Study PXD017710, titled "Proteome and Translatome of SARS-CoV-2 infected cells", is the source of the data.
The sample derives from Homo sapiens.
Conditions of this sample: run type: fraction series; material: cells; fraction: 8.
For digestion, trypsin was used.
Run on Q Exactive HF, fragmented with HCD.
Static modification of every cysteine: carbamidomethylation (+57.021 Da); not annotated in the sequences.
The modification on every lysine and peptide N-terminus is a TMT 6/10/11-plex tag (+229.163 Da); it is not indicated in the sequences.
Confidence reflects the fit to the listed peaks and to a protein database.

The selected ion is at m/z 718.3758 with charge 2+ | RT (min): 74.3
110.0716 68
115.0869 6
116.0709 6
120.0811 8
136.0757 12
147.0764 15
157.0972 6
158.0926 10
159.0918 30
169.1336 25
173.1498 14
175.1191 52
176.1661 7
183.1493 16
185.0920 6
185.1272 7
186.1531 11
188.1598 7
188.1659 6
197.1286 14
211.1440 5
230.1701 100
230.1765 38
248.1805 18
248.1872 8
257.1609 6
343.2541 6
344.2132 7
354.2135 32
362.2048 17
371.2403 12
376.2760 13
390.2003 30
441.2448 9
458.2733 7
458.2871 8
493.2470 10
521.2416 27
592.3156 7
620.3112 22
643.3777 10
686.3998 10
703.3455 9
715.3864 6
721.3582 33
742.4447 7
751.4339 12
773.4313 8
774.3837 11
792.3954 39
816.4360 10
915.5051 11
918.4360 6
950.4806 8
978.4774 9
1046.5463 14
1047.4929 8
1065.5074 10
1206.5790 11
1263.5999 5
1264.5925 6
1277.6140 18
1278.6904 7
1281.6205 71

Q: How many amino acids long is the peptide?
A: Length: 10 residues.

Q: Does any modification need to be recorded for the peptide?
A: No, there is none to report.

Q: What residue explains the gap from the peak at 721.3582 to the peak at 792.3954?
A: Gap 71.0372: alanine (A), residue mass 71.0371.

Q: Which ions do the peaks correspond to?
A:
230.1701 cleaved tag
175.1191 y1+
792.3954 b5+
721.3582 b4+
354.2135 y3-NH3+
159.0918 immonium W
390.2003 b1+
521.2416 b2+
169.1336 int(PV-CO)
620.3112 b3+
362.2048 a1+
197.1286 int(PV)
1046.5463 y9+
371.2403 y3+
774.3837 b5-H2O+
915.5051 y8+
816.4360 y7+
158.0926 y1-NH3+
493.2470 a2+
1065.5074 b7+
978.4774 b6+
441.2448 y4-NH3+
703.3455 b4-H2O+
1047.4929 b7-H2O+
950.4806 a6+
592.3156 a3+
458.2733 y4+
185.0920 int(SP)
257.1609 y2-NH3+
715.3864 y6+
157.0972 int(SP-CO)

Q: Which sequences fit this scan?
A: CMVTAWSPVR (confidence 99%)

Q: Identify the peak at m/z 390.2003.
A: The ion observed at m/z 390.2003 is b1+. It represents the first residue (C), charge 1+.

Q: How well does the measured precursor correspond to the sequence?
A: m/z (calc) = 718.3730; error = +3.9 ppm.